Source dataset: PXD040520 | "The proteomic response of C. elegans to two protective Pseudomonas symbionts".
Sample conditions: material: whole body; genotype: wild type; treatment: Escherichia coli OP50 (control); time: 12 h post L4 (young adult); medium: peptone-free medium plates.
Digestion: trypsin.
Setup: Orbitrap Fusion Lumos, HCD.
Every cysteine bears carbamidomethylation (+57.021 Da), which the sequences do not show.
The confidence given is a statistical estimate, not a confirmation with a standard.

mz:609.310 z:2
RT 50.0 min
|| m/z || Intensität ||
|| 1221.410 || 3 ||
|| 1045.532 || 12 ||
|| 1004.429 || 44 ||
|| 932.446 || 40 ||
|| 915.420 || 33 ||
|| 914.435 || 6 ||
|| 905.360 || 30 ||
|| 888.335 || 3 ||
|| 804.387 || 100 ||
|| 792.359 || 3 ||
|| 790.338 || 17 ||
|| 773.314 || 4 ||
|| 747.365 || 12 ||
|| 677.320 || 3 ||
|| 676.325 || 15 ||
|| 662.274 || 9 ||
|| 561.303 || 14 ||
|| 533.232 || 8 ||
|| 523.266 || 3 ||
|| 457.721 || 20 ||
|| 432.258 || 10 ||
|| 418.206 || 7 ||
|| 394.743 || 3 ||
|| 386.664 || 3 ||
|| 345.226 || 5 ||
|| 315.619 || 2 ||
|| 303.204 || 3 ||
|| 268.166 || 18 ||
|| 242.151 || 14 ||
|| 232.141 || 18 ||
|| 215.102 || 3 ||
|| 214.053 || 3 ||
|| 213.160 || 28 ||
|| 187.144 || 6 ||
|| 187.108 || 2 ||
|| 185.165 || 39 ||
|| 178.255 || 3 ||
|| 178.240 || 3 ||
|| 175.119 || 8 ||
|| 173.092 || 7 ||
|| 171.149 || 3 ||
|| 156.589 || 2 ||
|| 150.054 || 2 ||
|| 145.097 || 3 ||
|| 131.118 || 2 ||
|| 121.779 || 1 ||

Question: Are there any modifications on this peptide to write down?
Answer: No, nothing to report.

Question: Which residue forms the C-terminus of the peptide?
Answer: That is arginine (R).

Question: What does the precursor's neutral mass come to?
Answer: Using (m/z − 1.00728) × 2, the mass is 1216.605 Da.

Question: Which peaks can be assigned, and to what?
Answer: 145.10 a2; 173.09 b2; 175.12 y1; 242.15 int(IQ); 268.17 b3-H2O; 345.23 y3; 432.26 y4; 457.72 y9-H2O^2; 523.27 y10^2; 561.30 y5; 676.33 y6; 747.37 y7; 804.39 y8; 914.44 y9-H2O; 915.42 y9-NH3; 932.45 y9; 1045.53 y10

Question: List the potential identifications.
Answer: ATIQGADESGLR
Probability correct: 0.99

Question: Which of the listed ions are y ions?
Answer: y1, y3, y4, y5, y6, y7, y8, y9 and y10.

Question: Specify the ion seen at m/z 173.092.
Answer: At m/z 173.092 the ion is b2, which denotes the first 2 residues (AT), charge 1+.